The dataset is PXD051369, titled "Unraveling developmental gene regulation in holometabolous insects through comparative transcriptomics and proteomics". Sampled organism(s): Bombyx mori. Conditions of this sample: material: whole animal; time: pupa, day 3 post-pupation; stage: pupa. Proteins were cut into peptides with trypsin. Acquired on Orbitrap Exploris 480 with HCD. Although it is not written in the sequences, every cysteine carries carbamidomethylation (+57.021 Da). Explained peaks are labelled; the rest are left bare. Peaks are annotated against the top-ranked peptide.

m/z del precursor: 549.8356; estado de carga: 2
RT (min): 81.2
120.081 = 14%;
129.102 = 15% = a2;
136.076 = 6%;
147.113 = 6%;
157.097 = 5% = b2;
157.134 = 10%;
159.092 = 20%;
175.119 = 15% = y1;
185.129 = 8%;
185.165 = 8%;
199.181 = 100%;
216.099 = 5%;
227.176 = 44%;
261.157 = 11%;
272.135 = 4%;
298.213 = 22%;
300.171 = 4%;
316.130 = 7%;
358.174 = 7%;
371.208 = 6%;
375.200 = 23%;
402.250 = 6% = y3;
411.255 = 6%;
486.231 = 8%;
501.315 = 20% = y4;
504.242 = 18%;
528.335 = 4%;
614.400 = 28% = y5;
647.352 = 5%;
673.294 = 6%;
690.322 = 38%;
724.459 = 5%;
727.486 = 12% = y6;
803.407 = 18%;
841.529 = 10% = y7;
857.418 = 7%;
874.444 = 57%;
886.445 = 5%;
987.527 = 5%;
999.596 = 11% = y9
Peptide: VGTNLLVNIR
Match confidence: 99%
Modifications: none | Elemental formula: C48H87N15O14 | Precursor error: +0.9 ppm | Intensity explained: 20% | Bonds covered: 8 of 9 | Neutral mass: 1097.657 Da | Order not fixed by the main ion series: N8-I9
Probably mixed in: LIALWENNK/2 at m/z 550.81, with y1 147.113, b2 227.176, y2 261.157, b3 298.213, y3 375.200, y4 504.242, y5 690.322, y6 803.407, y7 874.444, y8 987.527